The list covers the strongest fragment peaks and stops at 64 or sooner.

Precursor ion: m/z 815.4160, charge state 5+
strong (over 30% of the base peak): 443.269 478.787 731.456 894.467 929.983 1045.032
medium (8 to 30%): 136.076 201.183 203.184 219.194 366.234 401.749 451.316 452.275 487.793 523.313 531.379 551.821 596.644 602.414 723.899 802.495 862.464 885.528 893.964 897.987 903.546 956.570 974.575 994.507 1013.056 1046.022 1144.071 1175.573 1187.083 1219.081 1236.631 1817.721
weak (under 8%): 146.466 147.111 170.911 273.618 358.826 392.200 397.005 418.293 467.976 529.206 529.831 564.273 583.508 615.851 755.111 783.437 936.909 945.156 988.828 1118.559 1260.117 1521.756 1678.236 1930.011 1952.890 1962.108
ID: [+304.2054]-LLAEATAAGAGSGYVSNM[+15.9949]TEAPEDSK[+304.2054]EEAM[+15.9949]K[+304.2054] (prob. 98%)
PTMs: an iTRAQ 8-plex tag on the N-terminus, oxidation on M18, an iTRAQ 8-plex tag on K26, oxidation on M30 and an iTRAQ 8-plex tag on K31
Chemical formula: C151[13C]21H282N43[15N]3O62S2
Calculated mass: 4072.0385 Da
Intensity explained: 51%
Bond coverage: 16 of 30
Order not fixed by the main ion series: A8-V15, P22-D24, S25-M30
Peak labels:
y10^2: 894.467
y11^2: 929.983
y13^2: 1045.032
b4: 731.456
b5: 802.495
b6-H2O: 885.528
y10-CH4SO^2: 862.464
y16^2: 1219.081
b3: 602.414
y12^2: 994.507
b2: 531.379
b6: 903.546
y10^3: 596.644
b7: 974.575
y7^2: 723.899
y16-CH4SO^2: 1187.083
y11-CH4SO^2: 897.987
y1: 451.316
y15^2: 1175.573
b7-H2O: 956.570
Y immonium: 136.076
y17-NH3^2: 1260.117
y14^2: 1118.559
b1: 418.293

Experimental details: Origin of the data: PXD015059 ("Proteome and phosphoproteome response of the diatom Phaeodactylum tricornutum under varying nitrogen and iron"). Biological source: Phaeodactylum tricornutum. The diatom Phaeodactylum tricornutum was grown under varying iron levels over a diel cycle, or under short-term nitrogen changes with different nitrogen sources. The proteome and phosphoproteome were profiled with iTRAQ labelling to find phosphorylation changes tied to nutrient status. The sample: material: cells; fraction: fraction 1. Measured on LTQ Orbitrap Velos.